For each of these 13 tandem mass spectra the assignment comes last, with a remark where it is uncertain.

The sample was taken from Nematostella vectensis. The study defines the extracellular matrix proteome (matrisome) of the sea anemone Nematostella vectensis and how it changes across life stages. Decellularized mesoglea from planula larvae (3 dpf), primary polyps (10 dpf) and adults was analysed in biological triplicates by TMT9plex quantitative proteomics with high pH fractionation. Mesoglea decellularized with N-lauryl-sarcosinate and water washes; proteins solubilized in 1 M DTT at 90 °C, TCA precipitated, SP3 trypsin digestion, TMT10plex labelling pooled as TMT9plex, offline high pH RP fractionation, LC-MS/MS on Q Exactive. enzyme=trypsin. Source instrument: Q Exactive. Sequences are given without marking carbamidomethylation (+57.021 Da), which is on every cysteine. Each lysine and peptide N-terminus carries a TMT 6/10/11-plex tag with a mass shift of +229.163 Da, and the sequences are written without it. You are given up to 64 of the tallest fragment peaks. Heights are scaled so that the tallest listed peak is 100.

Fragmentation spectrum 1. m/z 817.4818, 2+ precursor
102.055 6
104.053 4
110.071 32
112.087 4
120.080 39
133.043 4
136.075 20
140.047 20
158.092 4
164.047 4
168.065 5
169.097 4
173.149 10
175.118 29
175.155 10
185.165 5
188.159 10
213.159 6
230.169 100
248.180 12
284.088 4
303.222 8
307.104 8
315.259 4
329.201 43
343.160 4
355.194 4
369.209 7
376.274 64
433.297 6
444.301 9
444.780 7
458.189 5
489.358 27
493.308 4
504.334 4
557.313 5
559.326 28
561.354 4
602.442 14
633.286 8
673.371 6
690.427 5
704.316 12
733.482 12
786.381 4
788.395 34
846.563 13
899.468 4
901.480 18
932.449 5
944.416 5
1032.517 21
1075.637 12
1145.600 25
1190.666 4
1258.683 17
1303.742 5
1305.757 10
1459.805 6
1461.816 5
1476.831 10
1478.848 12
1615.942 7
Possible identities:
1) TLDNDIMLIK (high)
Modified residues: only the fixed ones; Intensity explained: 51%; Protein's organism: Sus scrofa; Cleavage: one end was not made by the enzyme; Order taken from the database: none
Identified fragments:
104.053	imm. M
230.169	intact tag
303.222	a(1)
343.160	int LDN
376.274	y(1)
444.301	b(2)
458.189	int LDND
489.358	y(2)
559.326	b(3)
602.442	y(3)
673.371	b(4)
733.482	y(4)
788.395	b(5)
846.563	y(5)
901.480	b(6)
1032.517	b(7)
1075.637	y(7)
1145.600	b(8)
1190.666	y(8)
1258.683	b(9)
1303.742	y(9)

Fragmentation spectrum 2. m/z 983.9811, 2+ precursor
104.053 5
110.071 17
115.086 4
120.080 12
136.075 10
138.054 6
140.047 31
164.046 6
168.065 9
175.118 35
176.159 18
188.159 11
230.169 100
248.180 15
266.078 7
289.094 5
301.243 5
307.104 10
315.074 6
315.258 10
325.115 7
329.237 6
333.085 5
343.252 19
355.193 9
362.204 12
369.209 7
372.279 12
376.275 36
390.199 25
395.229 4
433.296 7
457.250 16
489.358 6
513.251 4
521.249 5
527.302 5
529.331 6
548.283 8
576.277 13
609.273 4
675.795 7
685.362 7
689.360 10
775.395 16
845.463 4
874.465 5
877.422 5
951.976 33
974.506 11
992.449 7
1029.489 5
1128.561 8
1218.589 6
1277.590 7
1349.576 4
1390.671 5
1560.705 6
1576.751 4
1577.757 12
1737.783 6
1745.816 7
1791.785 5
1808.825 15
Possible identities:
1) CWLGMDENNMVIVR with an M+1 precursor (high)
Modified residues: only the fixed ones; Intensity explained: 37%; Protein's organism: Nematostella vectensis; Order taken from the database: G4-M5, M10-V13
Identified fragments:
104.053	imm. M
175.118	y(1)
230.169	intact tag
362.204	a(1)
390.199	b(1)
548.283	a(2)
576.277	b(2)
689.360	b(3)
845.463	y(7)
877.422	b(5)
974.506	y(8)
992.449	b(6)
1277.590	y(11)
1349.576	b(9)
1390.671	y(12)
1576.751	y(13)
1577.757	y(13) M+1

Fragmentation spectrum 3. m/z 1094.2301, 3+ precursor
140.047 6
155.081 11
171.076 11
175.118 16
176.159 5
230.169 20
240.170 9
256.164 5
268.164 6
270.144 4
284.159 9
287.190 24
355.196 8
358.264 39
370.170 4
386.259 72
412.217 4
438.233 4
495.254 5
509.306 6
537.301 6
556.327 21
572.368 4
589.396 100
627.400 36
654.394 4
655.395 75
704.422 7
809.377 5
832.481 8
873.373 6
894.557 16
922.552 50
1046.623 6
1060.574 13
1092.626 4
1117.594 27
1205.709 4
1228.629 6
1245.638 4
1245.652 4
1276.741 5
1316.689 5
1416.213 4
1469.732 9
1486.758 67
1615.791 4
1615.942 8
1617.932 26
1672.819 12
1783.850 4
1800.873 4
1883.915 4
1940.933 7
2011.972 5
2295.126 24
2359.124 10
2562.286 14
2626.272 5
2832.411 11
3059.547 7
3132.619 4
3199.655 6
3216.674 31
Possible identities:
1) GVP[+15.9949]GVPGIP[+15.9949]GLAGM[+15.9949]QGEP[+15.9949]GAQGPMGADGKR (medium)
Identified fragments:
155.081	int PG
171.076	int P[+15.9949]G
175.118	y(1)
230.169	intact tag
268.164	int PGI
270.144	int VP[+15.9949]G
284.159	int GIP[+15.9949]
287.190	b(1)
355.196	int P[+15.9949]GLA
358.264	a(2)
370.170	int P[+15.9949]GAQ
386.259	b(2)
412.217	int P[+15.9949]GLAG
438.233	int PGIP[+15.9949]G
537.301	int P[+15.9949]GVPGI
556.327	b(4)
572.368	y(3)-NH3
589.396	y(3)
627.400	a(5)
655.395	b(5)
704.422	y(4)
832.481	y(6)
894.557	a(8)
922.552	b(8)
1060.574	y(8)
1092.626	b(10)
1117.594	y(9)
1205.709	b(11)
1228.629	y(10)-NH3
1245.652	y(10)
1276.741	b(12)
1316.689	y(11)
1469.732	y(13)-NH3
1486.758	y(13)
1615.791	y(14)
1672.819	y(15)
1783.850	y(16)-NH3
1800.873	y(16)
1883.915	y(17)-CH4SO
1940.933	y(18)-CH4SO
2011.972	y(19)-CH4SO
2295.126	y(22)-CH4SO
2359.124	y(22)
2562.286	y(25)-CH4SO
2626.272	y(25)

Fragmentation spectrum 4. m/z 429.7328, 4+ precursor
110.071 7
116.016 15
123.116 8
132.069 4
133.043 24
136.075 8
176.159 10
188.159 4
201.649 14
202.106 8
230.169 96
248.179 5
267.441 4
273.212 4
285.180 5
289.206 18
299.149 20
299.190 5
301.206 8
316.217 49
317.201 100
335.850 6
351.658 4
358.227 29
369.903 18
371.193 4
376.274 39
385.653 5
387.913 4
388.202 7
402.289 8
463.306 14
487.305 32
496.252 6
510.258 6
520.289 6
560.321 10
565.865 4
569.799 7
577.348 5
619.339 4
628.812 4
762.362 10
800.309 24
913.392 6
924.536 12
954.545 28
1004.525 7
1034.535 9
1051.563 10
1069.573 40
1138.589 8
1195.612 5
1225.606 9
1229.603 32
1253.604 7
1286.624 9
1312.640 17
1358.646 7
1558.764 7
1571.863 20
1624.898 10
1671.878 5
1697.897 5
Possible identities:
1) SLGCDLILNSK plus a calcium ion in place of two protons (+37.947 Da), site not determined (fairly high)
Protein's organism: Nematostella vectensis
Identified fragments:
133.043	imm. C(cam)
230.169	intact tag
289.206	a(1)
317.201	b(1)
376.274	y(1)
402.289	a(2)
463.306	y(2)
487.305	b(3)
560.321	y(3)-NH3
577.348	y(3)
800.309	b(5)
913.392	b(6)
1051.563	y(7)-H2O
1069.573	y(7)
1225.606	a(9)
1229.603	y(8)
1253.604	b(9)
1286.624	y(9)

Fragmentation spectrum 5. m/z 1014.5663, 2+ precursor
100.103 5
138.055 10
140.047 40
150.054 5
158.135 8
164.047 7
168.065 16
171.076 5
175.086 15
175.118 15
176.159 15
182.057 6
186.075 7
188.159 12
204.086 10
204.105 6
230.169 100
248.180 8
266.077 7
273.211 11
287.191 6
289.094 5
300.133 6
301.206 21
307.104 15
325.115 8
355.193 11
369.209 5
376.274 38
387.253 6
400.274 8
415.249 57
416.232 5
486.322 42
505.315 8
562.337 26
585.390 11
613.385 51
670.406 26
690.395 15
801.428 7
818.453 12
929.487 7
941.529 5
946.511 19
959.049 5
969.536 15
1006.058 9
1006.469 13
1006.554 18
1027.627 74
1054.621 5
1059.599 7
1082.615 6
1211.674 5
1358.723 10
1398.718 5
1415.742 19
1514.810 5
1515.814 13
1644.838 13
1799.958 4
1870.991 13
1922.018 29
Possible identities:
1) ANVVGP[+15.9949]WIQQQGEK (low)
2) ANVVGPW[+15.9949]IQQQGEK (very low)
Identified fragments for the first candidate:
171.076	int GP[+15.9949]
230.169	intact tag
273.211	a(1)
300.133	int P[+15.9949]W
301.206	b(1)
369.209	int VVGP[+15.9949]
376.274	y(1)
387.253	a(2)
415.249	b(2)
486.322	a(3)
505.315	y(2)
562.337	y(3)
585.390	a(4)
613.385	b(4)
670.406	b(5)
690.395	y(4)
801.428	y(5)-NH3
818.453	y(5)
929.487	y(6)-NH3
946.511	y(6)
969.536	b(7)
1006.058	prec-NH3++
1006.554	prec-NH3++ M+1
1054.621	a(8)
1059.599	y(7)
1082.615	b(8)
1358.723	y(9)
1398.718	y(10)-NH3
1415.742	y(10)
1514.810	y(11)

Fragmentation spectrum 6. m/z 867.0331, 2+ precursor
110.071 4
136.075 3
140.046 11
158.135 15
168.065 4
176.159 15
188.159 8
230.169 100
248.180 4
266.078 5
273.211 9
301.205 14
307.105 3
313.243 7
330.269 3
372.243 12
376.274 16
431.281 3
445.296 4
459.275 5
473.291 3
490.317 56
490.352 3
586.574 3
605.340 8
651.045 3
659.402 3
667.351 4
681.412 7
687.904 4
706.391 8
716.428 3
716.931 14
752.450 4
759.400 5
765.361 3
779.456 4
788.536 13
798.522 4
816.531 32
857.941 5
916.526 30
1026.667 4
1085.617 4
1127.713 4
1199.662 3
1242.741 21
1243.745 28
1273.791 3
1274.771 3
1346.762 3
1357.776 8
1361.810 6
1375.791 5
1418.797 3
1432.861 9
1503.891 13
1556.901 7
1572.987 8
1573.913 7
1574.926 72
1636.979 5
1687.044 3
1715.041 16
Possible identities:
1) AASKPLTDNK with an M+1 precursor (high)
Modified residues: only the fixed ones; Intensity explained: 56%; Protein's organism: Nematostella vectensis; Order taken from the database: P5-L6
Identified fragments:
230.169	intact tag
273.211	a(1)
301.205	b(1)
372.243	b(2)
376.274	y(1)
431.281	a(3)
459.275	b(3)
473.291	y(2)-NH3
490.317	y(2)
605.340	y(3)
706.391	y(4)
716.428	y(9)++
716.931	y(9)++ M+1
788.536	a(4)
798.522	b(4)-H2O
816.531	b(4)
916.526	y(6)
1026.667	b(6)
1127.713	b(7)
1242.741	b(8)
1243.745	b(8) M+1
1273.791	y(7)

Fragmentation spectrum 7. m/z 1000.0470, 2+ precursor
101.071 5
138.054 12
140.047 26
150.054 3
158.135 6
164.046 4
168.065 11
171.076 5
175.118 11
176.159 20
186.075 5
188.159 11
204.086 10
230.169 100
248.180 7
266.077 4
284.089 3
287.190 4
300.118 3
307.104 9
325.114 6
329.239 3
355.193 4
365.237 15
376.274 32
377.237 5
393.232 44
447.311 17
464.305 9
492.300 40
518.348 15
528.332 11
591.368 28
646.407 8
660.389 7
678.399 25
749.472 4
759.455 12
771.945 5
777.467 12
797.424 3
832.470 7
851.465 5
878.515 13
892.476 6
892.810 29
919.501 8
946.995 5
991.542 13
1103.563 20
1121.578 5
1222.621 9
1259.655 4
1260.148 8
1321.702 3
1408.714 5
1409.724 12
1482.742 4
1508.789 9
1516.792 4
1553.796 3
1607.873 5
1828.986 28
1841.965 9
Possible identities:
1) YVVSVTW[+15.9949]SGEQAAK (fairly high)
Modified residues: oxidation on W7; Intensity explained: 56%; Protein's organism: Nematostella vectensis; Order taken from the database: G9-E10
Identified fragments:
101.071	imm. Q
230.169	intact tag
365.237	a(1)
376.274	y(1)
393.232	b(1)
447.311	y(2)
464.305	a(2)
492.300	b(2)
518.348	y(3)
591.368	b(3)
646.407	y(4)
660.389	b(4)-H2O
678.399	b(4)
749.472	a(5)
759.455	b(5)-H2O
777.467	b(5)
832.470	y(6)
878.515	b(6)
919.501	y(7)
1103.563	y(8)-H2O
1121.578	y(8)
1222.621	y(9)
1408.714	y(11)

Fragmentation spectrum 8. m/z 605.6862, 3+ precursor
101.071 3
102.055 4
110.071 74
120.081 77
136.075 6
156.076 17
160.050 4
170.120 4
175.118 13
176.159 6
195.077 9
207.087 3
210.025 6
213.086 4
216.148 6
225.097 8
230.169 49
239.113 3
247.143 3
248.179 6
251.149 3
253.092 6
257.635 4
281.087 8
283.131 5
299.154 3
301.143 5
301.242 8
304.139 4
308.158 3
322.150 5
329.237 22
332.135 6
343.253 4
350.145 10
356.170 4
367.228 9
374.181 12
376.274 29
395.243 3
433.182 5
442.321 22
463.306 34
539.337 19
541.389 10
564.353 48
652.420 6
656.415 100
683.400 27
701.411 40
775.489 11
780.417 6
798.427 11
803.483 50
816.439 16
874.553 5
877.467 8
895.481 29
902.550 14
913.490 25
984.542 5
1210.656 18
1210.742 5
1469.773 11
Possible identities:
1) VIVDFVPN[+0.9840]HTSK (fairly high)
Modified residues: deamidation on N8; Intensity explained: 76%; Protein's organism: Nematostella vectensis; Order taken from the database: none
Identified fragments:
110.071	imm. H
120.081	imm. F
213.086	int PN[+0.9840]
225.097	int N[+0.9840]H-CO
230.169	intact tag
239.113	int HT
247.143	int FV
253.092	int N[+0.9840]H
301.242	a(1)
329.237	b(1)
350.145	int PN[+0.9840]H
376.274	y(1)
442.321	b(2)
463.306	y(2)
541.389	b(3)
564.353	y(3)
656.415	b(4)
683.400	y(4)-H2O
701.411	y(4)
775.489	a(5)
798.427	y(5)-H2O
803.483	b(5)
816.439	y(5)
874.553	a(6)
895.481	y(6)-H2O
902.550	b(6)
913.490	y(6)
1469.773	y(11)-NH3

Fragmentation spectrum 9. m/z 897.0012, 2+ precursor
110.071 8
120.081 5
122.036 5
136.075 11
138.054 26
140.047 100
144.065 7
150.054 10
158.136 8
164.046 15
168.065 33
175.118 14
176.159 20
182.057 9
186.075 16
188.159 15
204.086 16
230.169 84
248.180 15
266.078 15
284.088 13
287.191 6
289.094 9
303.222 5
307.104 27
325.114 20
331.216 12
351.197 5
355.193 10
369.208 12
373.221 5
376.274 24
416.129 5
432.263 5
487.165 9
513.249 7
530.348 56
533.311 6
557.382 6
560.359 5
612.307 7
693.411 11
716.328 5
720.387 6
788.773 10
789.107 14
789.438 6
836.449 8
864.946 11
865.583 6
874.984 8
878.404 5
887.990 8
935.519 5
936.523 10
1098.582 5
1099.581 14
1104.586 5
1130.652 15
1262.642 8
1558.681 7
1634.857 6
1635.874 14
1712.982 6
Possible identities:
1) TTTTTTVYYPGK with an M+2 precursor (high)
Modified residues: only the fixed ones; Intensity explained: 29%; Protein's organism: Nematostella vectensis; Order taken from the database: P10-G11
Identified fragments:
136.075	imm. Y
230.169	intact tag
303.222	a(1)
331.216	b(1)
376.274	y(1)
432.263	b(2)
530.348	y(3)
533.311	b(3)
693.411	y(4)
836.449	b(6)
935.519	b(7)
936.523	b(7) M+1
1098.582	b(8)
1099.581	b(8) M+1

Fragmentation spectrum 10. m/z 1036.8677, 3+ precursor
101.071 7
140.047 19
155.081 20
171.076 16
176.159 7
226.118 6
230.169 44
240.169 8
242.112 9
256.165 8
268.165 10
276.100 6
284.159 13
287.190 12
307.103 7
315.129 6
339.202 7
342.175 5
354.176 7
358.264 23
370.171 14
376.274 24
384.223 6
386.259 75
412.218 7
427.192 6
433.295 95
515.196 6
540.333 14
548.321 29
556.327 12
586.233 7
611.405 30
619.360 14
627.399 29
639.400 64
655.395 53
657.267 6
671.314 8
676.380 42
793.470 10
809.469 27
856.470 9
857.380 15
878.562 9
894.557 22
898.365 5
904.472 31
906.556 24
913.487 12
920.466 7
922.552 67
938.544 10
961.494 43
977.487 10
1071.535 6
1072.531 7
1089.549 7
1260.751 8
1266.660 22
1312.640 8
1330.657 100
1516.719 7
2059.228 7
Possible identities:
1) GVP[+15.9949]GVPGIPGLAGM[+15.9949]QGEP[+15.9949]GAQGPMGADGK (very low)
2) GVPGVP[+15.9949]GIPGLAGM[+15.9949]QGEP[+15.9949]GAQGPMGADGK (very low)
3) GVP[+15.9949]GVPGIP[+15.9949]GLAGMQGEP[+15.9949]GAQGPMGADGK (very low)
4) GVPGVP[+15.9949]GIP[+15.9949]GLAGMQGEP[+15.9949]GAQGPMGADGK (very low)
Identified fragments for the first candidate:
101.071	imm. Q
155.081	int PG
171.076	int P[+15.9949]G
230.169	intact tag
242.112	int P[+15.9949]GA
268.165	int PGI
276.100	int M[+15.9949]Q
287.190	b(1)
315.129	int QGE
339.202	int PGLA
354.176	int AQGP
358.264	a(2)
370.171	int P[+15.9949]GAQ
376.274	y(1)
386.259	b(2)
427.192	int P[+15.9949]GAQG
433.295	y(2)
548.321	y(3)
556.327	b(4)
619.360	y(4)
627.399	a(5)
655.395	b(5)
676.380	y(5)
809.469	b(7)
894.557	a(8)
904.472	y(7)
922.552	b(8)
961.494	y(8)
1071.535	y(9)-H2O
1072.531	y(9)-NH3
1089.549	y(9)
1260.751	b(12)
1312.640	y(12)-H2O
1330.657	y(12)
1516.719	y(14)

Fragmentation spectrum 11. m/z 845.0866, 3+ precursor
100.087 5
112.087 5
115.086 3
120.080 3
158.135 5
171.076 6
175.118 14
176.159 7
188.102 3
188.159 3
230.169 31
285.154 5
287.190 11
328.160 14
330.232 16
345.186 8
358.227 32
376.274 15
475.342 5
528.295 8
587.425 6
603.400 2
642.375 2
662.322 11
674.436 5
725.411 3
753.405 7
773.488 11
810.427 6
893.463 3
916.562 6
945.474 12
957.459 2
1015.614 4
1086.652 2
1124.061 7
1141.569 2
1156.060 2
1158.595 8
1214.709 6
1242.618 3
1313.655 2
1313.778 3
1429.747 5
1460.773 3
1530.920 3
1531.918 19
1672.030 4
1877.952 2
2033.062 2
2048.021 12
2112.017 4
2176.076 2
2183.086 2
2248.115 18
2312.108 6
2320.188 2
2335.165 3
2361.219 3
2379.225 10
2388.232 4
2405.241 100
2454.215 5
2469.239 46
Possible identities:
1) GAP[+15.9949]GPQGM[+15.9949]M[+15.9949]GLTGRP[+15.9949]GLP[+15.9949]GFP[+15.9949]GR (low)
Identified fragments:
112.087	imm. R-NH3
120.080	imm. F
175.118	y(1)
230.169	intact tag
287.190	b(1)
328.160	y(3)-NH3
330.232	a(2)
345.186	y(3)
358.227	b(2)
528.295	b(4)
662.322	y(6)
725.411	a(6)
753.405	b(6)
810.427	b(7)
893.463	b(8)-CH4SO
945.474	y(9)
957.459	b(8)
1141.569	y(11)-NH3
1158.595	y(11)
1242.618	y(12)-NH3
1429.747	y(14)
2112.017	y(21)-CH4SO

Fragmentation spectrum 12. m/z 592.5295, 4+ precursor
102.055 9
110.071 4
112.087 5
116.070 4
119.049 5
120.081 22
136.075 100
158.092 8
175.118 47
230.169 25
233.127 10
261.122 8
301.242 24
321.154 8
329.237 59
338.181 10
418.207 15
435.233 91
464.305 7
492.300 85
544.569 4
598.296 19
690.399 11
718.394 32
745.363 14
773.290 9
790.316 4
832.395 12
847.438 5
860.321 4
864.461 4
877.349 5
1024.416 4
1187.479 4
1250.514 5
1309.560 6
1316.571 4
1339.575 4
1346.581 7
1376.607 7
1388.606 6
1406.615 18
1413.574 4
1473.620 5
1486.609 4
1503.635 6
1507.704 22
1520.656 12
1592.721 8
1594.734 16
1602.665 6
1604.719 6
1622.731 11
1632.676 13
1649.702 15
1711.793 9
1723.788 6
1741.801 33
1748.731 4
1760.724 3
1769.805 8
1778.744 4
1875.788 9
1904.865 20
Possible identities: unidentified

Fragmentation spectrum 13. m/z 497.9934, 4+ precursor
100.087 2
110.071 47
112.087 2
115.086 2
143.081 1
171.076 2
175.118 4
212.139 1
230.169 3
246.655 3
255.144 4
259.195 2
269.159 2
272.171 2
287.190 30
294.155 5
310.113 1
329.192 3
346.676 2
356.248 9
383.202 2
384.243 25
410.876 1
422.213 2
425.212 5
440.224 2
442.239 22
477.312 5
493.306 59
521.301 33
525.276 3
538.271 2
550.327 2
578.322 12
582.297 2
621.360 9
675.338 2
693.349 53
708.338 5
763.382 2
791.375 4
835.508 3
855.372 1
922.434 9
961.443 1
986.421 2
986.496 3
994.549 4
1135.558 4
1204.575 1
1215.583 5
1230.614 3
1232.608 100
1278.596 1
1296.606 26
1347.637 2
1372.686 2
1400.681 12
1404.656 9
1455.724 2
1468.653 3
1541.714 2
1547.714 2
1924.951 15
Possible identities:
1) GPHGDPGRP[+15.9949]GGP[+15.9949]GM[+15.9949]P[+15.9949]GPR (medium)
Identified fragments:
110.071	imm. H
112.087	imm. R-NH3
143.081	int P[+15.9949]G-CO
171.076	int P[+15.9949]G
175.118	y(1)
230.169	intact tag
255.144	y(2)-NH3
259.195	a(1)
272.171	y(2)
287.190	b(1)
310.113	int HGD
329.192	y(3)
356.248	a(2)
384.243	b(2)
410.876	b(11)+++
425.212	y(4)-NH3
442.239	y(4)
493.306	a(3)
521.301	b(3)
525.276	y(5)-CH4SO
538.271	int PGRP[+15.9949]GG
550.327	a(4)
578.322	b(4)
582.297	y(6)-CH4SO
675.338	b(5)-H2O
693.349	b(5)
922.434	y(10)-CH4SO
986.496	b(8)-NH3
1135.558	y(12)-CH4SO
1230.614	b(11)
1232.608	y(13)-CH4SO
1296.606	y(13)
1347.637	y(14)-CH4SO
1372.686	a(13)
1400.681	b(13)
1404.656	y(15)-CH4SO
1468.653	y(15)
1541.714	y(16)-CH4SO
1547.714	b(14)